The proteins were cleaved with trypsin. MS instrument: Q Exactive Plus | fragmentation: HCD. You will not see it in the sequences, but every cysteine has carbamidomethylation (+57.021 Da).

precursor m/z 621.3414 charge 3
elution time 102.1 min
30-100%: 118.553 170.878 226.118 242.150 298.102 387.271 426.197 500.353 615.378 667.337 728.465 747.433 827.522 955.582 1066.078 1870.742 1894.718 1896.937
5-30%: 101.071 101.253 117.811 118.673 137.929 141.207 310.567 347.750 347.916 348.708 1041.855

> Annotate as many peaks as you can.
298.102 [b3], 728.465 [y6], 615.378 [y5], 426.197 [internal-APQE], 500.353 [y4], 827.522 [y7], 955.582 [y8], 747.433 [y13^2], 667.337 [internal-PQEALQ], 387.271 [y3], 101.071 [Imm-Q]

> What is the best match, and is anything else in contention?
- [Gln->pyro-Glu]-QADAPQEALQVLDIVLR (confidence 99%)

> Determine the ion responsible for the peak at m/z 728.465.
Assignment for m/z 728.465: y6, i.e. the last 6 residues (LDIVLR), charge 1+.

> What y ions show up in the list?
y3, y4, y5, y6, y7, y8 and y13.

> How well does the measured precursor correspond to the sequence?
Against the calculated m/z of 621.3388, the error is +4.2 ppm.

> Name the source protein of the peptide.
Uncharacterized protein (Mp_1g18110, A0AAF6ARF9), residues 369 to 385; number of other genes with the same peptide: 1.